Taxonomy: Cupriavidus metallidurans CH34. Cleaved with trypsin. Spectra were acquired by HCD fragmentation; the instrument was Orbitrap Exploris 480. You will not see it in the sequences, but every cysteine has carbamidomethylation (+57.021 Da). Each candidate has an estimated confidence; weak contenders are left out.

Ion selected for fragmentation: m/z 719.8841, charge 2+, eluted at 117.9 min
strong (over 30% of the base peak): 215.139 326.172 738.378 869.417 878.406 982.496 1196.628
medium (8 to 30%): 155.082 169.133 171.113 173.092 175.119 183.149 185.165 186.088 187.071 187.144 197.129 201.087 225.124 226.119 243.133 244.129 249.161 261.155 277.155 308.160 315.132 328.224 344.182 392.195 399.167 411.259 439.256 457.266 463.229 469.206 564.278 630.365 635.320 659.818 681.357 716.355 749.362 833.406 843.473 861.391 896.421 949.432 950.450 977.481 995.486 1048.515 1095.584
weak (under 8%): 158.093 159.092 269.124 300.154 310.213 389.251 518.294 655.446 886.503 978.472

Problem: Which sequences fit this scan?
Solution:
1. EITLLMGYEITR: 0.99

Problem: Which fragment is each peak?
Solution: 158.093 = y1-NH3 | 175.119 = y1 | 215.139 = a2 | 225.124 = b2-H2O | 243.133 = b2 | 310.213 = int. ITL-H2O | 326.172 = b3-H2O | 328.224 = int. ITL | 344.182 = b3 | 389.251 = y3 | 439.256 = b4-H2O | 457.266 = b4 | 518.294 = y4 | 681.357 = y5 | 738.378 = y6 | 869.417 = y7 | 982.496 = y8 | 1095.584 = y9 | 1196.628 = y10
Probably mixed in: YLGEQGFTVLVAENATAMNK (3+, m/z 719.36): 261.155 = y2 | 277.155 = b2 | 392.195 = y3 | 564.278 = y5 | 635.320 = y6 | 749.362 = y7 | 878.406 = y8 | 995.486 = b9 | 1048.515 = y10